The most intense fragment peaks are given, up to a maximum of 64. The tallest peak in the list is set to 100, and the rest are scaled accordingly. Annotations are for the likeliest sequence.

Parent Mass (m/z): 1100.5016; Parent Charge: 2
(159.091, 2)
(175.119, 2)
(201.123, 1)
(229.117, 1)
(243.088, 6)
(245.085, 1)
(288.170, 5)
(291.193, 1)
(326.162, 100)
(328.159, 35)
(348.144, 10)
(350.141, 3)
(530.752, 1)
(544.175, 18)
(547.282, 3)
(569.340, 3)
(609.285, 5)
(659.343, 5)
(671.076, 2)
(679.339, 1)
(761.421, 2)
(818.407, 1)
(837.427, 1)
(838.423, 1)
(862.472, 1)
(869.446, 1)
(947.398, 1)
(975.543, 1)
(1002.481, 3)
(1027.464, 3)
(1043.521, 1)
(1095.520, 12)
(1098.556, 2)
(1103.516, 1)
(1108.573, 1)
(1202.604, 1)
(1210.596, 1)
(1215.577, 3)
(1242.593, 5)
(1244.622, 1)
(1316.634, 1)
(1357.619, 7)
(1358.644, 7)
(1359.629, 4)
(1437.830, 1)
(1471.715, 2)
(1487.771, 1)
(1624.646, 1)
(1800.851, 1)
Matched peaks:
175.12 → y1
609.29 → y5
869.45 → y7
1095.52 → y9
1242.59 → y10
1357.62 → y11
Rank 1: VDADGNGTIDFPEFLTMMAR
Chance of being right: 85%
Other contenders: n/a
Modified residues: none
Elemental formula: C95H146N24O32S2
Error: -4.1 ppm
Intensity explained: 12%
Bonds covered: 6 of 19
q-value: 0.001
Neutral mass: 2198.989 Da
Peptide ends: one end was not made by the enzyme
Residues whose order the peaks leave open: V1-I9, P12-E13, F14-L15, T16-A19

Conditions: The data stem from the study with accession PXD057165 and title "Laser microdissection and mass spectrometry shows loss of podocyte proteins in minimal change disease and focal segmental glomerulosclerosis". Sample source (organism): Homo sapiens. Experimental condition: material: kidney glomeruli (laser-microdissected, FFPE biopsy); clinical group: control (time zero kidney transplant). Digestion enzyme: trypsin. Data acquired on Q Exactive.